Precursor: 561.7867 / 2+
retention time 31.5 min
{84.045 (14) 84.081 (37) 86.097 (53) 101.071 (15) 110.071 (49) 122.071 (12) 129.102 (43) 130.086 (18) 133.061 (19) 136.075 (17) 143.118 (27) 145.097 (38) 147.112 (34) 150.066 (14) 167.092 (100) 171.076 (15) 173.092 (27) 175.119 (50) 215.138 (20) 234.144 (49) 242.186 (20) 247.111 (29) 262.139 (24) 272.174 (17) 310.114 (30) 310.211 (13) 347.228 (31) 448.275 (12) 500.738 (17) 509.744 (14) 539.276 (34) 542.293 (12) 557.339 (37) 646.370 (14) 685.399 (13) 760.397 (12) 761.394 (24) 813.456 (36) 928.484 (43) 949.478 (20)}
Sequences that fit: {"H(+57.02)DQQPAITR": "low, 60%", "(+57.02)-HDQQPAITR": "very low, 30%"}
Precursor neutral mass: 1121.559 Da
What each peak is, assuming the first: a1 = 167.092; imm L/I = 86.097; y1 = 175.119; imm H = 110.071; y8 = 928.484; y5 = 557.339; y7 = 813.456; b2 = 310.114; imm Q = 101.071; imm Q-NH3 = 84.045; y6 = 685.399

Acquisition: The sample originates from Mus musculus. Sample conditions: genotype: wild type. Digestion enzyme: trypsin. How were the spectra acquired? On Q Exactive Plus, using HCD.